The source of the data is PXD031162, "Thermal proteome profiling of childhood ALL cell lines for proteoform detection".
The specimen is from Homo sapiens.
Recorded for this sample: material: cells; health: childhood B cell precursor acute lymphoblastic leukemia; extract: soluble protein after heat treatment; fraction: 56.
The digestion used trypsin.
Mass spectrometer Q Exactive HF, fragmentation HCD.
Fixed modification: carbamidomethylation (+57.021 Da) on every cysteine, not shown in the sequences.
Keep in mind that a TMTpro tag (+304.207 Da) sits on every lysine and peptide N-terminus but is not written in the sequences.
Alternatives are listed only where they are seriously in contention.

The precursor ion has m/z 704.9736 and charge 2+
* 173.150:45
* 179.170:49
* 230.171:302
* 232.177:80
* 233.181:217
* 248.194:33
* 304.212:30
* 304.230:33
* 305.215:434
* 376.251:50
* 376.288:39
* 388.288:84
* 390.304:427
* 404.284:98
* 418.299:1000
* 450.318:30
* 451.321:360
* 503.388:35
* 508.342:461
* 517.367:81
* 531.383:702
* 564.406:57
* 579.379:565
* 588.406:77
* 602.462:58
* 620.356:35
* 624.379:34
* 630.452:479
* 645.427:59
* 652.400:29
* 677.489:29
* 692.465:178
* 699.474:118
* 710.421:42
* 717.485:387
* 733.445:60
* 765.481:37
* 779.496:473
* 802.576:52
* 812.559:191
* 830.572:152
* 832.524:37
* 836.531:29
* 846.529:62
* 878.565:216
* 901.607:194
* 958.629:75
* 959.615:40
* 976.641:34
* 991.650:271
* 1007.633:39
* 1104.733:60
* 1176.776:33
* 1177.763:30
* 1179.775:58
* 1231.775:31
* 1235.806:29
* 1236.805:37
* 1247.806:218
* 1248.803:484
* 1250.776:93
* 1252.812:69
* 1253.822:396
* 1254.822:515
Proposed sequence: ILVSIAGK
Estimated probability: 99%
Next best: none
Calculated mass: 1407.9310 Da; Error: +1.1 ppm; Matched intensity: 64%; Cleavages seen: 7 of 7; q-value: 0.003; From protein: Integrator complex subunit 11 (INTS11, Q5TA45); Protein positions: 20-27; Species: Homo sapiens; Termini: one end was not made by the enzyme; Residues the ladder does not order: none
Interpreted peaks:
whole tag	305.215
a1	390.304
b1	418.299
y1	451.321
a2	503.388
y2	508.342
b2	531.383
y3	579.379
a3	602.462
b3	630.452
y4	692.465
b4-H2O	699.474
b4	717.485
y5	779.496
a5	802.576
b5-H2O	812.559
b5	830.572
y6	878.565
b6	901.607
b7	958.629
y7	991.650